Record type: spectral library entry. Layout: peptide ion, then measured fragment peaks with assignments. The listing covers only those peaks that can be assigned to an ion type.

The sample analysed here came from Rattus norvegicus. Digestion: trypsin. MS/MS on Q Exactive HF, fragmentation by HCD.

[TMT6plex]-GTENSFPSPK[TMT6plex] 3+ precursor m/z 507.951
102.0553: 5 = immonium E
120.0812: 100 = immonium F
230.1707: 66 = tag ion
237.1685: 16 = y2++
376.2763: 69 = y1
388.2390: 7 = b2
473.3299: 66 = y2
517.2814: 13 = b3
560.3612: 17 = y3
631.3257: 24 = b4
657.4147: 42 = y4
690.3650: 17 = a5
700.3476: 24 = b5-H2O
718.3587: 43 = b5
837.4286: 12 = a6
865.4276: 9 = b6
Posterior probability: 99%